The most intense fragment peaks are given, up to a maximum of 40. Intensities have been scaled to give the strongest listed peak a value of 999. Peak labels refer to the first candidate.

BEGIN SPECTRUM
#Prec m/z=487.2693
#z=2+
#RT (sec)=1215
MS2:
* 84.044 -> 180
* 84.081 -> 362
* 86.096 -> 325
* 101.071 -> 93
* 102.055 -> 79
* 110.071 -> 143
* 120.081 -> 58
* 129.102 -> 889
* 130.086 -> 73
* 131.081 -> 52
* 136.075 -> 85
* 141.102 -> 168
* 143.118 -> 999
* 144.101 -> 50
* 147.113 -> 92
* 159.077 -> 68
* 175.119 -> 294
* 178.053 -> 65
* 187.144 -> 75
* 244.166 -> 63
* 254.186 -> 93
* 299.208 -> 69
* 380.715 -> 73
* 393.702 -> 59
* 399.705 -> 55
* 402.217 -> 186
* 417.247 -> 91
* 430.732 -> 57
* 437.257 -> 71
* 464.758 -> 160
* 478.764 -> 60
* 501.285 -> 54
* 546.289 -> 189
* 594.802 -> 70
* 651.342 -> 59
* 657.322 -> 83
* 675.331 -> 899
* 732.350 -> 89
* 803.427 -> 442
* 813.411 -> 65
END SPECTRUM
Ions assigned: 175.119 is y1, 417.247 is y3, 546.289 is y4, 675.331 is y5, 803.427 is y6, 402.217 is y6++, 299.208 is b2, 657.322 is y5-H2O, 393.702 is y6-NH3++, 143.118 is a1, 84.044 is imm E-H2O, 84.081 is imm K-NH3, 86.096 is imm L/I, 102.055 is imm E
What it could be:
1. [Carbamidomethyl]-LKEEIER [80%]
2. other [20%]
Measured neutral mass: 972.524 Da

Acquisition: The sample was prepared from Mus musculus. The sample: material: keratinocytes; genotype: Cre-inducible TurboID-MAP3K1 transgenic. Digestion of the proteins employed trypsin. The measurements used Orbitrap Eclipse as the mass spectrometer and HCD for fragmentation.